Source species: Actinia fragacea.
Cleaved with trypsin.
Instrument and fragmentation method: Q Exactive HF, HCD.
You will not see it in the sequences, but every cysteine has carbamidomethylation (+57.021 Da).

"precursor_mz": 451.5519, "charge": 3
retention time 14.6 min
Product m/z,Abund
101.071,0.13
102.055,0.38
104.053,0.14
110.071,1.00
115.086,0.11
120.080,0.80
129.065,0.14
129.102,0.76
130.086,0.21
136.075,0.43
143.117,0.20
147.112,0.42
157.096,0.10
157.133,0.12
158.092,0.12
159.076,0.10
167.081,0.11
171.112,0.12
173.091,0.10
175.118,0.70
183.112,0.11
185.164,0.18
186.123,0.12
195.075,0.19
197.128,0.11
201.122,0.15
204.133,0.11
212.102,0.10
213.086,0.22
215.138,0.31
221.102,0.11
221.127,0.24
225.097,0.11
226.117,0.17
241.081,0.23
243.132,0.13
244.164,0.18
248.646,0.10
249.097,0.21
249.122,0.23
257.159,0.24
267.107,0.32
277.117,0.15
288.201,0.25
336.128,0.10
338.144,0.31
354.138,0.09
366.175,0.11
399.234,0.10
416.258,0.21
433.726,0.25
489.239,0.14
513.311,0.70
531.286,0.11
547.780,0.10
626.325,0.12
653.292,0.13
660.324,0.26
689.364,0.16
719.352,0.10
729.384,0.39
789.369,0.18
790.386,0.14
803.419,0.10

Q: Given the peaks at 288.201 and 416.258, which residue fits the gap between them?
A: The gap is 128.057, which matches glutamine (Q), residue mass 128.059.

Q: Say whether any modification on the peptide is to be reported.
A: No modification to report.

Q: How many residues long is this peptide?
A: It has 11 residues.

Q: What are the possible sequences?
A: EEVEHSEPQIR - near certain

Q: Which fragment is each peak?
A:
- Imm-Q, 101.071
- a1, 102.055
- Imm-H, 110.071
- y1-NH3, 158.092
- y1, 175.118
- b2-H2O, 241.081
- y4-NH3^2, 248.646
- y4^2, 257.159
- y2, 288.201
- EHS-H2O internal, 336.128
- EHS internal, 354.138
- VEH internal, 366.175
- y3-NH3, 399.234
- y3, 416.258
- y7^2, 433.726
- y8-H2O^2, 489.239
- y4, 513.311
- y9^2, 547.780
- y6, 729.384